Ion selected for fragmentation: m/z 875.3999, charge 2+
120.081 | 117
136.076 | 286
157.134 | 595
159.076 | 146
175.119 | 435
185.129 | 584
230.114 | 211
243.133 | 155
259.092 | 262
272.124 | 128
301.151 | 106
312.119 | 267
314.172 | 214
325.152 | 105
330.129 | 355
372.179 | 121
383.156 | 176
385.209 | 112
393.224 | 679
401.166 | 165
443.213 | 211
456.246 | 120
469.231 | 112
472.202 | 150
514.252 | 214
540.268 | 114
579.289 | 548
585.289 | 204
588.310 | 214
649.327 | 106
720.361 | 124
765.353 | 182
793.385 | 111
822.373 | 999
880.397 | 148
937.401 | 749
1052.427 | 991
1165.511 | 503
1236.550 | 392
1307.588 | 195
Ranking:
  ALEEAAIDN[Deamidated]GADADAFR (confidence 99%)
PTMs: deamidation on N9 | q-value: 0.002 | Stretches of unproven order: A1-L2, A11-D12, A13-D14, A15-F16
Matched peaks: [(175.119, "y(1)"), (393.224, "y(3)"), (579.289, "y(5)"), (765.353, "y(7)"), (822.373, "y(8)"), (937.401, "y(9)"), (1052.427, "y(10)"), (1165.511, "y(11)"), (1236.550, "y(12)"), (1307.588, "y(13)"), (185.129, "b(2)"), (314.172, "b(3)"), (443.213, "b(4)"), (514.252, "b(5)"), (585.289, "b(6)"), (157.134, "a(2)"), (243.133, "internal-LE"), (259.092, "internal-EE"), (272.124, "internal-EAA"), (312.119, "internal-EEA-18"), (330.129, "internal-EEA"), (372.179, "internal-LEE"), (385.209, "internal-EAAI"), (401.166, "internal-EEAA"), (120.081, "Imm-F")]

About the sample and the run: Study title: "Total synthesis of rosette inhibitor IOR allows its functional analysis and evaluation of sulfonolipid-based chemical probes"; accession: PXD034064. The digest was prepared with trypsin.